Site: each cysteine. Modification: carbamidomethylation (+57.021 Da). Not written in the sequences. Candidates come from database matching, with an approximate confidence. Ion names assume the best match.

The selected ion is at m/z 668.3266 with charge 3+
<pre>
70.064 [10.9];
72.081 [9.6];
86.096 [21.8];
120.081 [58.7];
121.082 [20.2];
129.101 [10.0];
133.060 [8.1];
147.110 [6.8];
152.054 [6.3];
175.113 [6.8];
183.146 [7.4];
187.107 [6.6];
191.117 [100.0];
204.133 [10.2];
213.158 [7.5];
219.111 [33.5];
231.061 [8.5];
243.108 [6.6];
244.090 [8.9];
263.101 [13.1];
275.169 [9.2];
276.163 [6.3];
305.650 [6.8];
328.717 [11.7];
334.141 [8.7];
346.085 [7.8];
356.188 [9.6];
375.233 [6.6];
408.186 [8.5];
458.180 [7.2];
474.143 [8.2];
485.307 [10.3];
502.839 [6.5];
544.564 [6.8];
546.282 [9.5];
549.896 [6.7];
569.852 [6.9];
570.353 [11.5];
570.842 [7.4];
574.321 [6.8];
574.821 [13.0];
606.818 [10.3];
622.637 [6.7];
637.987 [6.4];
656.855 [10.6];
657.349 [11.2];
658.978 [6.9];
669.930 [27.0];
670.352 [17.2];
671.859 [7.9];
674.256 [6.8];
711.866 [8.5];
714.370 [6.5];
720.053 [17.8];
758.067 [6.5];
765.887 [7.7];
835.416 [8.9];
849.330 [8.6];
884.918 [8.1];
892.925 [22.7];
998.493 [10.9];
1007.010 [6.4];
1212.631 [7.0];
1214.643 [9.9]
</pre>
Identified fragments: [(147.110, "y1+"), (204.133, "y2+"), (275.169, "y3+"), (485.307, "y5+"), (998.493, "y9+"), (1212.631, "y11+"), (606.818, "y11++"), (835.416, "y15++"), (892.925, "y16++"), (219.111, "b2+"), (334.141, "b3+"), (129.101, "y1-H2O+"), (187.107, "y2-NH3+"), (711.866, "y13-NH3++"), (191.117, "a2+"), (231.061, "int. DD"), (244.090, "int. DQ"), (263.101, "int. FD"), (346.085, "int. DDD"), (474.143, "int. DDDQ"), (70.064, "imm. P"), (72.081, "imm. V"), (86.096, "imm. L/I"), (120.081, "imm. F")]
Candidate: AFDDDQVTIDFNHPLAGK 90%
PTMs: none
Theoretical neutral mass: 2001.9432 Da
Error: +7.4 ppm
Intensity explained: 53%
Backbone bonds with an ion: 8 of 17
Species: Pseudomonas taiwanensis

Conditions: The sample was sourced from Pseudomonas taiwanensis. Recorded for this sample: strain: VLB120; material: cells. The proteins had been digested by trypsin. Instrument: 6550 iFunnel Q-TOF LC/MS.